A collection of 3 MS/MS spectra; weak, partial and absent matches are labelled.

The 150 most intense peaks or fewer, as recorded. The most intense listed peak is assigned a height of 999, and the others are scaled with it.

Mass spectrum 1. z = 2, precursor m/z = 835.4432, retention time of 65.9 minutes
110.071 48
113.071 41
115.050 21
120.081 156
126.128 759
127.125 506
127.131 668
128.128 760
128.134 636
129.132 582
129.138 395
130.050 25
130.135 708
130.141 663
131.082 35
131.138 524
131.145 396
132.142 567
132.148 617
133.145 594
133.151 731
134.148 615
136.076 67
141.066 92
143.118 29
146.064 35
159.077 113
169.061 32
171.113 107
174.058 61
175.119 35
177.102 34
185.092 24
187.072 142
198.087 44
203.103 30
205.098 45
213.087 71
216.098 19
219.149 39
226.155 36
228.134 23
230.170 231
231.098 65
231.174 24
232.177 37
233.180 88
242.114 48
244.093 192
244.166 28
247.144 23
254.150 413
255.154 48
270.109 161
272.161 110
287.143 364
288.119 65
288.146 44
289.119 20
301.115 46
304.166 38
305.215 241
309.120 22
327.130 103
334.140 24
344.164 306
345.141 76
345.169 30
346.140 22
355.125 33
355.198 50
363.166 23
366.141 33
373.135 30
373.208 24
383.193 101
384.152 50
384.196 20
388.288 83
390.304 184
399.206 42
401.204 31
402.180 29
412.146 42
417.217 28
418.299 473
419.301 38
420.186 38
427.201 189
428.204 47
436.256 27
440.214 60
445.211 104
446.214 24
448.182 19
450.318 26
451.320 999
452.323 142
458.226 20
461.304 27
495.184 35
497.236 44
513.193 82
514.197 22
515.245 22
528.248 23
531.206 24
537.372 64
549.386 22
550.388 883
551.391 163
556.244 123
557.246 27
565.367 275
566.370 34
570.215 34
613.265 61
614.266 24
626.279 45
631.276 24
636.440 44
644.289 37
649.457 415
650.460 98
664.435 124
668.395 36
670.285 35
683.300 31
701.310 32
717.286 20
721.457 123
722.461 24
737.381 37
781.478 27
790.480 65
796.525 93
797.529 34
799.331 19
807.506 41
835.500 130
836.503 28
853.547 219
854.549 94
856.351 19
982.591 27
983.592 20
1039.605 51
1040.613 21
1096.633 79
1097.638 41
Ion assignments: 115.050: int GG, 120.081: Imm-F, 126.128: reporter, 127.125: reporter, 127.131: reporter, 128.128: reporter, 128.134: reporter, 129.132: reporter, 129.138: reporter, 130.135: reporter, 130.141: reporter, 131.082: int GT-28, 131.138: reporter, 131.145: reporter, 132.142: reporter, 132.148: reporter, 133.145: reporter, 133.151: reporter, 134.148: reporter, 141.066: int GT-18, 143.118: int LG-28, 146.064: a1, 159.077: int GT, 169.061: int EG-18, 171.113: int LG, 174.058: b1, 177.102: int GF-28, 187.072: int EG, 203.103: int TE-28, 205.098: int GF, 213.087: int TE-18, 219.149: int FV-28, 231.098: int TE, 244.093: int EGG, 247.144: int FV, 254.150: int LGT-18, 255.154: int LGT-18 isotope, 270.109: int GTE-18, 272.161: int LGT, 287.143: b2, 288.119: int GTE, 288.146: b2 isotope, 301.115: int GGEG, 304.166: int GFV, 305.215: whole tag, 334.140: int EGF, 344.164: b3, 345.141: int GTEG, 345.169: b3 isotope, 373.135: int EGGE, 401.204: int LGTE, 417.217: a4, 427.201: b4-18, 428.204: b4-18 isotope, 445.211: b4, 446.214: b4 isotope, 451.320: y1, 452.323: y1 isotope, 550.388: y2, 551.391: y2 isotope, 556.244: b5-18, 557.246: b5-18 isotope, 613.265: b6-18, 614.266: b6-18 isotope, 631.276: b6, 649.457: y3, 650.460: y3 isotope, 670.285: b7-18, 796.525: y4, 797.529: y4 isotope, 799.331: b8-18, 853.547: y5, 854.549: y5 isotope, 856.351: b9-18, 982.591: y6, 983.592: y6 isotope, 1039.605: y7, 1040.613: y7 isotope, 1096.633: y8, 1097.638: y8 isotope
Putative peptide: [+42.0106]-MLGTEGGEGFVVK[+304.2071] [secure]
Intensity explained: 81%
Bonds covered: 12 of 12

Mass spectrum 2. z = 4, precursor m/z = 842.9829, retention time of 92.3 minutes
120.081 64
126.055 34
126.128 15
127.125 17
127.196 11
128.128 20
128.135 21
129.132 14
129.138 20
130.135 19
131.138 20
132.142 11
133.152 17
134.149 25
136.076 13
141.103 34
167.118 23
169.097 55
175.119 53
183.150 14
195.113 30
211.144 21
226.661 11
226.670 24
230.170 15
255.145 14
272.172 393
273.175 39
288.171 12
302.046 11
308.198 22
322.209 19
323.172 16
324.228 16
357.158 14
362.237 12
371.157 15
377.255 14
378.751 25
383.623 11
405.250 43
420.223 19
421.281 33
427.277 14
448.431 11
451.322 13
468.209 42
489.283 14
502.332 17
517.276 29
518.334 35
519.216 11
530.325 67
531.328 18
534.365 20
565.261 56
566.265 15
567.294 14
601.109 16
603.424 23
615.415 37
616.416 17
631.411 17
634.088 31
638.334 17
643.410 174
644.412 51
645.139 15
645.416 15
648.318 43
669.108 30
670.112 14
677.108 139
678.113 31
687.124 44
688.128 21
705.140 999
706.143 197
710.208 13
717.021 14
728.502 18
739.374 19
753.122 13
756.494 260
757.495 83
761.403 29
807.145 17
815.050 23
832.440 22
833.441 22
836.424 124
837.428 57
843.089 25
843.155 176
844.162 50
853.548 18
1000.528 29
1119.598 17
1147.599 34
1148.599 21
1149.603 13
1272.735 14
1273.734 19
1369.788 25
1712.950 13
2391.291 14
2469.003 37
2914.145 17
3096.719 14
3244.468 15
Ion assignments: 120.081: Imm-F, 126.128: reporter, 127.125: reporter, 128.128: reporter, 128.135: reporter, 129.132: reporter, 129.138: reporter, 130.135: reporter, 131.138: reporter, 132.142: reporter, 133.152: reporter, 134.149: reporter, 175.119: y1, 255.145: y2-17, 272.172: y2, 273.175: y2 isotope, 308.198: int LPP, 323.172: int PPQ, 324.228: int LLP, 357.158: int PQM, 362.237: b1, 371.157: int PTGD, 405.250: int LPPP, 420.223: int PPPQ, 421.281: int LLPP, 468.209: int PPTGD, 502.332: a3, 517.276: int PPPPQ, 518.334: int PPPLL, 530.325: b3, 531.328: b3 isotope, 534.365: int PPLLL, 565.261: int PPPTGD, 566.265: int PPPTGD isotope, 567.294: int PPQML, 615.415: a4, 616.416: a4 isotope, 638.334: int PPQMLA, 643.410: b4, 644.412: b4 isotope, 645.416: b4 2nd isotope, 648.318: int PPPPQM, 728.502: a5, 739.374: y7, 756.494: b5, 757.495: b5 isotope, 836.424: y8, 837.428: y8 isotope, 853.548: b6, 1272.735: y12, 1273.734: y12 isotope, 1369.788: y13
Putative peptide: [+304.2071]-GPALLPPPPQMLAPAFPPPLLLPPPTGDPR [probable]
Intensity explained: 46%
Bonds covered: 11 of 29

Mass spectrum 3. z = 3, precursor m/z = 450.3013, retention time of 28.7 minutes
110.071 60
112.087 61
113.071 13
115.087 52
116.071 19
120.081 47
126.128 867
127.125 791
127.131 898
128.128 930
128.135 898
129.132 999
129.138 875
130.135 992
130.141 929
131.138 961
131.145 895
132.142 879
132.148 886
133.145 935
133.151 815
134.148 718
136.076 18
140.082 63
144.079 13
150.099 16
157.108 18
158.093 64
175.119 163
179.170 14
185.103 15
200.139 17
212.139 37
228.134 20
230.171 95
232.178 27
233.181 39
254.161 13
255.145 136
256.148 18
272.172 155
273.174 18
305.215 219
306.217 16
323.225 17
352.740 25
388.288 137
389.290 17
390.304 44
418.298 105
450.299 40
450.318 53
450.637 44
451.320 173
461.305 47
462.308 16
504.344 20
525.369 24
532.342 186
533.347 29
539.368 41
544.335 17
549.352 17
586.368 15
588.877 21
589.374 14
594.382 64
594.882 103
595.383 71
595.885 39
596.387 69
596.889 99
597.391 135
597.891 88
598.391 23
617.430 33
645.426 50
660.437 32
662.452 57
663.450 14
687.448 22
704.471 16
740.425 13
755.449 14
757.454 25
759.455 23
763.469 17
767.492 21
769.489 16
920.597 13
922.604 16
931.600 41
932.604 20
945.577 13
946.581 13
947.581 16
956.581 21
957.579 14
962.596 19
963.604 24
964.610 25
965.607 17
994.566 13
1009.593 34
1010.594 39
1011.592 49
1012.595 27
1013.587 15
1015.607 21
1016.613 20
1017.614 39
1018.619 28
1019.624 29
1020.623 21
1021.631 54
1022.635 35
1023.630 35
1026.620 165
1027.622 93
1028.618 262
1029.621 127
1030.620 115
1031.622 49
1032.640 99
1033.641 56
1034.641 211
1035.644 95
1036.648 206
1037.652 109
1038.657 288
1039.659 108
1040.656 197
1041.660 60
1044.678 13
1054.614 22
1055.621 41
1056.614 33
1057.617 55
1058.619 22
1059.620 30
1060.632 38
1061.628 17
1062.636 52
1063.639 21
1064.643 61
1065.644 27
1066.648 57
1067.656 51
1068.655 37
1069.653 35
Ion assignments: 112.087: Imm-R-17, 126.128: reporter, 127.125: reporter, 127.131: reporter, 128.128: reporter, 128.135: reporter, 129.132: reporter, 129.138: reporter, 130.135: reporter, 130.141: reporter, 131.138: reporter, 131.145: reporter, 132.142: reporter, 132.148: reporter, 133.145: reporter, 133.151: reporter, 134.148: reporter, 157.108: y1-18, 158.093: y1-17, 175.119: y1, 305.215: whole tag, 306.217: whole tag isotope, 352.740: y3(2+), 390.304: a1, 418.298: b1, 450.299: precursor(3+), 450.637: precursor(3+) isotope, 617.430: a4, 645.426: b4, 687.448: y3-17, 704.471: y3, 931.600: y6, 932.604: y6 isotope
Putative peptide: [+304.2071]-LGAVPK[+304.2071]R [uncertain] or [+304.2071]-LGAVK[+304.2071]PR [outside chance]
Two adjacent residues could be the other way round.

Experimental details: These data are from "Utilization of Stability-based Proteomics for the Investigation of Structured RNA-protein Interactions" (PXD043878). The biological material was derived from Homo sapiens. Protease for the digest: trypsin. Run on Orbitrap Exploris 480, fragmented with HCD.